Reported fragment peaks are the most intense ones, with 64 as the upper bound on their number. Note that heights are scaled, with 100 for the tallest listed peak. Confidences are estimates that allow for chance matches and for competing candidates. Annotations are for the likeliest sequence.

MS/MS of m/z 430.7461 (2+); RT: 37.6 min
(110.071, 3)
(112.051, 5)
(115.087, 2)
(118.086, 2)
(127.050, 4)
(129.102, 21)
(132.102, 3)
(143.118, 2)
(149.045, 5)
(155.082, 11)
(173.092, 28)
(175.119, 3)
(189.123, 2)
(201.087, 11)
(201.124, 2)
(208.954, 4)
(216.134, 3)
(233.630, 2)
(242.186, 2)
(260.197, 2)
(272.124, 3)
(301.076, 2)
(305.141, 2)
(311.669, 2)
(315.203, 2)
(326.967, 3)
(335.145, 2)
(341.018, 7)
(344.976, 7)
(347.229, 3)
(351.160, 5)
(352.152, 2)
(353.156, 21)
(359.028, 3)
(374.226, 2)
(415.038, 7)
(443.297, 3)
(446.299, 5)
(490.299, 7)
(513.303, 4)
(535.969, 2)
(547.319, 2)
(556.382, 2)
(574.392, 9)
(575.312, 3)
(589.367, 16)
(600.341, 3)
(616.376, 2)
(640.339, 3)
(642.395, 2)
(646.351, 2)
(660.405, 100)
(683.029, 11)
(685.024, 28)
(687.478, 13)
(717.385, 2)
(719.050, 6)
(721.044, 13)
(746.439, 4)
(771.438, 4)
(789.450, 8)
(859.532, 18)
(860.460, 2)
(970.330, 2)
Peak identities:
| m/z | ion |
|---|---|
| 132.102 | y1 |
| 490.299 | y4 |
| 589.367 | y5 |
| 660.405 | y6 |
| 789.450 | y7 |
| 201.087 | b2 |
| 272.124 | b3 |
| 642.395 | y6-H2O |
| 771.438 | y7-H2O |
| 173.092 | a2 |
Candidates, best first:
1. AEAVRTTL, secure
Calculated monoisotopic mass: 859.4763 Da
Precursor error: +1.5 ppm
Cleavages seen: 5 of 7
Species: Homo sapiens
Precursor neutral mass: 859.478 Da
Residues the ladder does not order: R5-T7

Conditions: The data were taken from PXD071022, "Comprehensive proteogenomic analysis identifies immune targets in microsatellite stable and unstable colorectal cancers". organism=Homo sapiens. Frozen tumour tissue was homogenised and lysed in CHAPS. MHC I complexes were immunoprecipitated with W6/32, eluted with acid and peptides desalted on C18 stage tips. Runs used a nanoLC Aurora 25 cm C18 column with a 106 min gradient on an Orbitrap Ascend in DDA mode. Conditions of this sample: material: primary tumor tissue (colon); clinical group: colorectal adenocarcinoma; extract: HLA class I peptides (W6/32 immunoprecipitation). These peptides were analyzed without prior protease digestion. Recorded on Orbitrap Ascend.